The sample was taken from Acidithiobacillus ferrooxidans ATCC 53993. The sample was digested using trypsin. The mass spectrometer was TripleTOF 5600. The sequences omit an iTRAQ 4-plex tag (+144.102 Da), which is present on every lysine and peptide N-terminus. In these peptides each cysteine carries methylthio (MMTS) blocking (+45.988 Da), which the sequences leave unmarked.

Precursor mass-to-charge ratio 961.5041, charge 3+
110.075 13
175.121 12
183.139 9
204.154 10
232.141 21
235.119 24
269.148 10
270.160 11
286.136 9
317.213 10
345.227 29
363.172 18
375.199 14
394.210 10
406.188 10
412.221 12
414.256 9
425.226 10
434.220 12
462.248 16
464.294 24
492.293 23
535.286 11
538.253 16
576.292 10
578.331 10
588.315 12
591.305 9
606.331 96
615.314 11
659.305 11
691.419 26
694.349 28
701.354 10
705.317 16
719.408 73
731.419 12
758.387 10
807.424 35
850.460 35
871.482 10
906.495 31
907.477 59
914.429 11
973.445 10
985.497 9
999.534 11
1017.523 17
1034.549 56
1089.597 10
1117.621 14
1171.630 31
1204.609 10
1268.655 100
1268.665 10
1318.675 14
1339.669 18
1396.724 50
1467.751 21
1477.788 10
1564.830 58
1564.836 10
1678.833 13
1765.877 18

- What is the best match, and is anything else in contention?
  1. SLFNLMGPLSNPAGAPHQVLGVYAER, near certain

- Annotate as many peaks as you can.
  175.12: y1 | 232.14: b1 | 235.12: int(PH) | 345.23: b2 | 363.17: int(PHQ) | 375.20: y3 | 464.29: a3 | 492.29: b3 | 538.25: y4 | 588.32: b4-H2O | 606.33: b4 | 691.42: a5 | 694.35: y6 | 719.41: b5 | 807.42: y7 | 850.46: b6 | 906.50: y8 | 907.48: b7 | 1017.52: y9-NH3 | 1034.55: y9 | 1117.62: b9 | 1171.63: y10 | 1268.67: y11 | 1318.68: b11 | 1396.72: y13 | 1467.75: y14 | 1564.83: y15 | 1678.83: y16 | 1765.88: y17

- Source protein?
  Anthranilate phosphoribosyltransferase (trpD, B5ERI3), residues 174 to 199.